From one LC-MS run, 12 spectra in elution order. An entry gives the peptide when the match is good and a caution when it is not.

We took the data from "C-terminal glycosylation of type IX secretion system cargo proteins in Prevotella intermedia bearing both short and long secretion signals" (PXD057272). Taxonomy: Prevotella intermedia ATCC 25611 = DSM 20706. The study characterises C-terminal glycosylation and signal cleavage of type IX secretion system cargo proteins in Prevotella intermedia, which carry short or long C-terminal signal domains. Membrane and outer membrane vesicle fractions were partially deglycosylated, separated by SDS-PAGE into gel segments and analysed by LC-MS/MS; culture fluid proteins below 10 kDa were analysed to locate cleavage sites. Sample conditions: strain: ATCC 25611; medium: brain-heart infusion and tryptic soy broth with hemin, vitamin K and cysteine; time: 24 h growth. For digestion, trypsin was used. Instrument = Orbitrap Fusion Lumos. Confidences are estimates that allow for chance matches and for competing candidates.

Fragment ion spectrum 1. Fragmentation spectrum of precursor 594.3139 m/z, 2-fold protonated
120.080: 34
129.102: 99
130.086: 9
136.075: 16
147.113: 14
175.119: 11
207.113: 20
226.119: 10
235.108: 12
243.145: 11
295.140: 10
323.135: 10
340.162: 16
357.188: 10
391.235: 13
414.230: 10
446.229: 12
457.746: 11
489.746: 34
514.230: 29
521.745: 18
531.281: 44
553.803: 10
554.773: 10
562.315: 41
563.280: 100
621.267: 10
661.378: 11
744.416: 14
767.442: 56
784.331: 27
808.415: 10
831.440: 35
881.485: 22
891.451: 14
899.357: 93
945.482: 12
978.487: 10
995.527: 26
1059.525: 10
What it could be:
1) KNNPAVELM(+15.99)R (90%)
What each peak is: y_1 +R at 175.119, y_7 at 831.440, y_8 +N at 945.482, y_9 +N at 1059.525, b_2 +KN at 243.145, b_3 +N at 357.188, y_7-64 at 767.442, y_8-64 at 881.485, y_9-64 at 995.527, b_2-17 at 226.119, b_3-17 at 340.162, precursor-64^2 at 562.315

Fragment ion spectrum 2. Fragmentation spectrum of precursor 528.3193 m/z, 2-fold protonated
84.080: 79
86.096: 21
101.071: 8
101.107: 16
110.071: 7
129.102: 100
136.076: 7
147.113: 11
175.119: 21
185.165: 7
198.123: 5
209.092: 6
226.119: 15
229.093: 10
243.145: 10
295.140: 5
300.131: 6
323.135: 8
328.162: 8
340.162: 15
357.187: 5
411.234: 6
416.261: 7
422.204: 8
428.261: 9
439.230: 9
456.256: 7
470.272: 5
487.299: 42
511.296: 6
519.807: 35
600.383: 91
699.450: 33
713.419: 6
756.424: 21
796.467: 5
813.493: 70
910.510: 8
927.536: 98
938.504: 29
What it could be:
1) KNNVIAQLR (99%)
What each peak is: y_1 +R at 175.119, y_3 +QL at 416.261, y_4 +A at 487.299, y_5 +I at 600.383, y_6 +V at 699.450, y_7 +N at 813.493, y_8 +N at 927.536, b_2 +KN at 243.145, b_3 +N at 357.187, b_4 +V at 456.256, y_4-17 at 470.272, y_7-17 at 796.467, y_8-17 at 910.510, b_2-17 at 226.119, b_3-17 at 340.162, b_4-17 at 439.230, a_1 at 101.107, a_4 at 428.261, precursor-17^2 at 519.807, int. NN at 229.093, int. NNV at 328.162, immonium K-17 at 84.080, immonium L/I at 86.096, immonium Q at 101.071

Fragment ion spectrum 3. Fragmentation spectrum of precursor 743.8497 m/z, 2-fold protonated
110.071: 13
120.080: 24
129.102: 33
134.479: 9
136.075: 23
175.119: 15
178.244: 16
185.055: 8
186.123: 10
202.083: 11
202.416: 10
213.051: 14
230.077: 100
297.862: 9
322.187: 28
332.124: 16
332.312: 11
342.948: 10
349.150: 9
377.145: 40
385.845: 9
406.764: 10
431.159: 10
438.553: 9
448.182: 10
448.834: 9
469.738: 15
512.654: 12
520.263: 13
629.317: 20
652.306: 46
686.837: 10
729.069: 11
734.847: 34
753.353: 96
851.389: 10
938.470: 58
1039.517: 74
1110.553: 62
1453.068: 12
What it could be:
1) DNFATKTGSNEFR (98%)
What each peak is: y_1 +R at 175.119, y_2 +F at 322.187, y_5 +SNE at 652.306, y_8 +KTG at 938.470, y_8^2 at 469.738, y_9 +T at 1039.517, y_9^2 at 520.263, y_10 +A at 1110.553, y_11^2 +F at 629.317, b_2 +DN at 230.077, b_3 +F at 377.145, b_4 +A at 448.182, b_2-17 at 213.051, b_4-17 at 431.159, a_2 at 202.083, a_3 at 349.150, precursor-18^2 at 734.847, immonium F at 120.080

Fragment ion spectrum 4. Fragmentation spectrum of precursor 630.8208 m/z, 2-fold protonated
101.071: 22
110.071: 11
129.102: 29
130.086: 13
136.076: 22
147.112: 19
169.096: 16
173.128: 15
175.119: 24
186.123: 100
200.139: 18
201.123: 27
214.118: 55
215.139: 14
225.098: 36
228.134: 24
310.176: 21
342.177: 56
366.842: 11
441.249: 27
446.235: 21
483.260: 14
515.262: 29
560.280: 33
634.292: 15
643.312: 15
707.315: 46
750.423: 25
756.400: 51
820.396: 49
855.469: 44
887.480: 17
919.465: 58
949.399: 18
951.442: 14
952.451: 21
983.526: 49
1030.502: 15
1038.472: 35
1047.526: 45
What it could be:
1) NVQVIM(+15.99)NPSSR (99%)
What each peak is: y_1 +R at 175.119, y_4 +PSS at 446.235, y_5 +N at 560.280, y_6 +M(+15.99) at 707.315, y_7 +I at 820.396, y_8 +V at 919.465, y_9 +Q at 1047.526, b_2 +NV at 214.118, b_3 +Q at 342.177, b_4 +V at 441.249, y_6-64 at 643.312, y_7-64 at 756.400, y_8-64 at 855.469, y_9-64 at 983.526, y_9-17 at 1030.502, y_9-18^2 at 515.262, a_2 at 186.123, int. VQ-28 at 200.139, int. VQ at 228.134, immonium Q at 101.071

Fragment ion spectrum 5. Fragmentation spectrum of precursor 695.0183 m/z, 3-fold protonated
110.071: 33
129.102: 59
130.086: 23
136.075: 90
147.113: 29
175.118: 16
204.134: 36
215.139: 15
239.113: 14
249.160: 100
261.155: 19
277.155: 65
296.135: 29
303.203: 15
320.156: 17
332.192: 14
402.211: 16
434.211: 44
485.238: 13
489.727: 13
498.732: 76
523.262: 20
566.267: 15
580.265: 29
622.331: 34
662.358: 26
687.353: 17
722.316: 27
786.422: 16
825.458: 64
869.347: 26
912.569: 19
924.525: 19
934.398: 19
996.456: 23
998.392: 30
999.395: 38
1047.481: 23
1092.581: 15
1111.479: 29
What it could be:
1) M(+15.99)RPHTLDEYVGQSHLVGK (90%)
What each peak is: y_1 +K at 147.113, y_2 +G at 204.134, y_3 +V at 303.203, y_8 at 825.458, y_9 +V at 924.525, b_5^2 at 320.156, b_7^2 +LD at 434.211, b_8 +E at 996.456, b_8^2 at 498.732, b_9^2 +Y at 580.265, y_1-18 at 129.102, y_1-17 at 130.086, b_8-18^2 at 489.727, int. TL at 215.139, int. HT at 239.113, immonium H at 110.071, immonium Y at 136.075
Further peaks fit a co-eluting peptide: LYIEM(+15.99)TC(+57.02)EAGGK/2 at m/z 694.31, with y_3 at 261.155, b_2 at 277.155, y_4 at 332.192, y_7 at 722.316, y_8 at 869.347, y_9 at 998.392, y_10 at 1111.479

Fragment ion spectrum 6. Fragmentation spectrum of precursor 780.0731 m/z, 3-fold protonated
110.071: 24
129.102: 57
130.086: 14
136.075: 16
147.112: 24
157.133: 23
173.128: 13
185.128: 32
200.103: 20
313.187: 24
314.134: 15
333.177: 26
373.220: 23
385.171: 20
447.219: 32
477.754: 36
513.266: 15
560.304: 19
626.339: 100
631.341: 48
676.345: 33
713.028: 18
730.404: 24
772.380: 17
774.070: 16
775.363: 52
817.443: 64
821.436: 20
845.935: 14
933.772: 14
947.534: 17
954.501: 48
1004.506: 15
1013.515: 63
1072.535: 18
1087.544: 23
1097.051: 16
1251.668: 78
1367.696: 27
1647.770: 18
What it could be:
1) IAQPTDAKFDPSIHSVALNGEK (99%)
What each peak is: y_1 +K at 147.112, y_3 +GE at 333.177, y_4 +N at 447.219, y_5 +L at 560.304, y_6 +A at 631.341, y_7 +V at 730.404, y_8 +S at 817.443, y_9 +H at 954.501, y_9^2 at 477.754, y_12 +PSI at 1251.668, y_12^2 at 626.339, y_15^2 +KFD at 821.436, y_19^2 at 1013.515, b_2 +IA at 185.128, b_3 +Q at 313.187, b_10 at 1087.544, y_1-18 at 129.102, y_1-17 at 130.086, y_19-18^2 at 1004.506, b_13-17 at 1367.696, a_2 at 157.133, precursor-18^3 at 774.070, int. AQ at 200.103, int. PTD at 314.134, int. PTDA at 385.171, int. PTDAK at 513.266, immonium H at 110.071

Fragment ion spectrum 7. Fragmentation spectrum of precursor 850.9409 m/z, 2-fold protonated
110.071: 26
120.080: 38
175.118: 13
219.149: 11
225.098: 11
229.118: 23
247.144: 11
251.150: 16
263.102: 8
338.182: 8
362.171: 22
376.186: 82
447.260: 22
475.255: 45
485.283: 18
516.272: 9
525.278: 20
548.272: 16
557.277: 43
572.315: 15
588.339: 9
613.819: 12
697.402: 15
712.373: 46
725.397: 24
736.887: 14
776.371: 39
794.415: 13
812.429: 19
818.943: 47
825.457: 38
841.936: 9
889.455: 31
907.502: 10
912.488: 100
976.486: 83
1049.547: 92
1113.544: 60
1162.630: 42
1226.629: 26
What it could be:
1) IDFVLHSIGM(+15.99)SPNVR (99%)
What each peak is: y_1 +R at 175.118, y_4 +PNV at 485.283, y_5 +S at 572.315, y_7 +GM(+15.99) at 776.371, y_8 +I at 889.455, y_9 +S at 976.486, y_10 +H at 1113.544, y_10^2 at 557.277, y_11 +L at 1226.629, y_11^2 at 613.819, y_13^2 +FV at 736.887, b_2 +ID at 229.118, b_3 +F at 376.186, b_4 +V at 475.255, b_5 +L at 588.339, b_6 +H at 725.397, b_7 +S at 812.429, y_7-64 at 712.373, y_8-64 at 825.457, y_9-64 at 912.488, y_10-64 at 1049.547, y_10-64^2 at 525.278, y_10-18^2 at 548.272, y_11-64 at 1162.630, b_8-18 at 907.502, a_4 at 447.260, a_6 at 697.402, precursor-64^2 at 818.943, precursor-18^2 at 841.936, int. FV-28 at 219.149, int. HS at 225.098, int. FV at 247.144, int. LH at 251.150, int. DF at 263.102, int. LHS at 338.182, int. DFV at 362.171, immonium H at 110.071, immonium F at 120.080

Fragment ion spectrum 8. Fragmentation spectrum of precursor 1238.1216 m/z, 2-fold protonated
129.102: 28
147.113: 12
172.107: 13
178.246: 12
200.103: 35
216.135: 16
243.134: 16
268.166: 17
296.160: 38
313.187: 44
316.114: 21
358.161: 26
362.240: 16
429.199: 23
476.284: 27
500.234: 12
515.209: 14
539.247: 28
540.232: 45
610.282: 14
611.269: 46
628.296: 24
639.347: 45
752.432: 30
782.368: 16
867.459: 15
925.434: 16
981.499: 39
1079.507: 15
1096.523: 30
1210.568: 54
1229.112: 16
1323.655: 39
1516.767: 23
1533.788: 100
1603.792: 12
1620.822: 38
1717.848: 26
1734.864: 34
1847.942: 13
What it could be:
1) QAIEDALNSPLLNDNDIYNSKK (99%)
What each peak is: y_1 +K at 147.113, y_3 +SK at 362.240, y_4 +N at 476.284, y_5 +Y at 639.347, y_6 +I at 752.432, y_7 +D at 867.459, y_8 +N at 981.499, y_9 +D at 1096.523, y_10 +N at 1210.568, y_11 +L at 1323.655, y_13 +PL at 1533.788, y_14 +S at 1620.822, y_15 +N at 1734.864, y_16 +L at 1847.942, b_2 +QA at 200.103, b_3 +I at 313.187, b_6 +EDA at 628.296, y_1-18 at 129.102, y_9-17 at 1079.507, y_13-17 at 1516.767, y_14-17 at 1603.792, y_15-17 at 1717.848, b_3-17 at 296.160, b_5-18 at 539.247, b_5-17 at 540.232, b_6-18 at 610.282, b_6-17 at 611.269, b_9-17 at 925.434, a_2 at 172.107, precursor-18^2 at 1229.112, int. SK at 216.135, int. IE at 243.134, int. EDA at 316.114, int. IED at 358.161, int. AIED at 429.199

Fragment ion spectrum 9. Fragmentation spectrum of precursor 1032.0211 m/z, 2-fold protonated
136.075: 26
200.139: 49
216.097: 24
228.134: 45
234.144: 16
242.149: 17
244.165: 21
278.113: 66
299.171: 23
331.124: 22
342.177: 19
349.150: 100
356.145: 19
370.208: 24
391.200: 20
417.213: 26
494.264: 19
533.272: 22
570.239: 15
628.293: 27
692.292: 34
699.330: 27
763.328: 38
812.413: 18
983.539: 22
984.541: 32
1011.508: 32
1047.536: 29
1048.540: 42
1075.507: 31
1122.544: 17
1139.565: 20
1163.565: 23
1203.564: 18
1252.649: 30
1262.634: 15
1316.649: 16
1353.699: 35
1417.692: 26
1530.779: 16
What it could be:
1) YNALALTLQAQIAGEDM(+15.99)PK (90%)
What each peak is: y_2 +PK at 244.165, y_3 +M(+15.99) at 391.200, y_6 +GED at 692.292, y_7 +A at 763.328, y_10 +AQI at 1075.507, y_11 +Q at 1203.564, y_12 +L at 1316.649, y_13 +T at 1417.692, y_14 +L at 1530.779, b_2 +YN at 278.113, b_3 +A at 349.150, b_5 +LA at 533.272, y_6-64 at 628.293, y_7-64 at 699.330, y_8-64 at 812.413, y_10-64 at 1011.508, y_11-64 at 1139.565, y_12-64 at 1252.649, y_13-64 at 1353.699, int. IAG at 242.149, int. NAL at 299.171, int. NALA at 370.208, immonium Y at 136.075

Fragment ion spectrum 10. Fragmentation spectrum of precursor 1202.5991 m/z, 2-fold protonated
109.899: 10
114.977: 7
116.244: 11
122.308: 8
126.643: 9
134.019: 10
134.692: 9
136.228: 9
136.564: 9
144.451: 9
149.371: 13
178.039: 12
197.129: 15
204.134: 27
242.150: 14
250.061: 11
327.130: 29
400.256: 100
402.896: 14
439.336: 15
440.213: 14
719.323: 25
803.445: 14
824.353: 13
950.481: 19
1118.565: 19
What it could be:
1) ENTLQLGPFQGTPAC(+57.02)YNIPVGK (60%)
2) other (40%)
What each peak is: y_2 +GK at 204.134, y_4 +PV at 400.256, y_8 at 950.481, y_10 +PA at 1118.565, b_3-18 at 327.130, b_4-18 at 440.213, int. PV at 197.129, int. LQ at 242.150, int. PAC(+57.02)YNI at 719.323

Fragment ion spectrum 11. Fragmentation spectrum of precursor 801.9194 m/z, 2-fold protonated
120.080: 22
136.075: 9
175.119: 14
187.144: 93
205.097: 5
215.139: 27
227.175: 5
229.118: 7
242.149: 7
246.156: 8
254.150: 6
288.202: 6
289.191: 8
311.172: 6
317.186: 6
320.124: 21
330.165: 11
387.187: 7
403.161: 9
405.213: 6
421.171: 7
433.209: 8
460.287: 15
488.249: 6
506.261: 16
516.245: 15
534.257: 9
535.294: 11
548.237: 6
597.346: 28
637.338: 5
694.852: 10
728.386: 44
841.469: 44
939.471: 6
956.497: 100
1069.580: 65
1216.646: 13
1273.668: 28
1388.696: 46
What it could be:
1) TLDGFIDIMHTIAR (99%)
What each peak is: y_1 +R at 175.119, y_2 +A at 246.156, y_4 +TI at 460.287, y_5 +H at 597.346, y_6 +M at 728.386, y_7 +I at 841.469, y_8 +D at 956.497, y_9 +I at 1069.580, y_9^2 at 535.294, y_10 +F at 1216.646, y_11 +G at 1273.668, y_11^2 at 637.338, y_12 +D at 1388.696, y_12^2 at 694.852, b_2 +TL at 215.139, b_3 +D at 330.165, b_4 +G at 387.187, b_5 +F at 534.257, y_8-17 at 939.471, b_5-18 at 516.245, a_2 at 187.144, a_5 at 506.261, int. GF at 205.097, int. LD at 229.118, int. DGF at 320.124, int. LDGF at 433.209, immonium F at 120.080

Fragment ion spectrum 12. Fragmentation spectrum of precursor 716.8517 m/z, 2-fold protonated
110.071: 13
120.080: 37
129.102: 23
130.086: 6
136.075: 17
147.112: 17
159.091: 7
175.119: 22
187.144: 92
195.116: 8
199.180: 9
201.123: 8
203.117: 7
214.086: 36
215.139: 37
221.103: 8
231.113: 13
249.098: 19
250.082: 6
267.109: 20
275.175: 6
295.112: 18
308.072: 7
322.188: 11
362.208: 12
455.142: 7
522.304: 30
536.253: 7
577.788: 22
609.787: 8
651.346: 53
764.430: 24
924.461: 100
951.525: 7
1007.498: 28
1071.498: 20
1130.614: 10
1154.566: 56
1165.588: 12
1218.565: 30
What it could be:
1) TIFM(+15.99)C(+57.02)IESLFR (99%)
What each peak is: y_1 +R at 175.119, y_2 +F at 322.188, y_4 +SL at 522.304, y_5 +E at 651.346, y_6 +I at 764.430, y_7 +C(+57.02) at 924.461, y_8 +M(+15.99) at 1071.498, y_8^2 at 536.253, y_9 +F at 1218.565, y_9^2 at 609.787, b_2 +TI at 215.139, b_3 +F at 362.208, y_8-64 at 1007.498, y_9-64 at 1154.566, y_9-64^2 at 577.788, a_2 at 187.144, int. SL at 201.123, int. FM(+15.99) at 295.112, int. M(+15.99)C(+57.02) at 308.072, int. FM(+15.99)C(+57.02) at 455.142, immonium F at 120.080